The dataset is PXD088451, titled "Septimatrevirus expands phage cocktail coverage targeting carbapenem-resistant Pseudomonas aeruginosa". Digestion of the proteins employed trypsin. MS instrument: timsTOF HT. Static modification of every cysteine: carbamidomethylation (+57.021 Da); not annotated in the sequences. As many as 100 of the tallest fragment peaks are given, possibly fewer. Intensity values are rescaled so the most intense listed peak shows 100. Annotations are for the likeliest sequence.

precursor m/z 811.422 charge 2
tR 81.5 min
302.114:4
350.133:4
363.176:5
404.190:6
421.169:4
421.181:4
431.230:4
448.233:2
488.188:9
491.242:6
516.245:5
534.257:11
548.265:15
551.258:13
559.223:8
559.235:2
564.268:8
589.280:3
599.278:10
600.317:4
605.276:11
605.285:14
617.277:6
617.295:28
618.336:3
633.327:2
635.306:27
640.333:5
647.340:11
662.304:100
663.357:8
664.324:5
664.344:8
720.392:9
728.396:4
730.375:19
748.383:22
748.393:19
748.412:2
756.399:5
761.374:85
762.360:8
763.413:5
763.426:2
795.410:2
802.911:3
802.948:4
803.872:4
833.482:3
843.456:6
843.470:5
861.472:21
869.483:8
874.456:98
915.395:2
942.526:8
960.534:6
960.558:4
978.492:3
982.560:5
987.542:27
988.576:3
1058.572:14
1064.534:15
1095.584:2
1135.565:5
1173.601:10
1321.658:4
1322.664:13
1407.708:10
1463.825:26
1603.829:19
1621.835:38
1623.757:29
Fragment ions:
ion	m/z
y3	363.176
y5	491.242
y6	548.265
y7	605.285
y8	662.304
y9	761.374
y10	874.456
y11	987.542
y12	1058.572
y13	1173.601
y15	1407.708
b5	564.268
b6	635.306
b7	748.383
b8	861.472
b9	960.534
b4-H2O	431.230
b6-H2O	617.295
b7-H2O	730.375
b8-H2O	843.456
b9-H2O	942.526
a7	720.392
a8	833.482
p-NH3^2	802.911
p	1621.835
int(SFD)	350.133
int(SFDA)	421.169
Assignment: TLSFDAIIVGGGGAGMR
Probability correct: 99%
Other possibilities: nothing close
Mods: none
Theoretical neutral mass: 1620.8294 Da
Explained intensity: 64%
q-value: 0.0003
Precursor neutral mass: 1620.829 Da
Order not fixed by the main ion series: T1-L2, S3-F4, G13-A14, G15-R17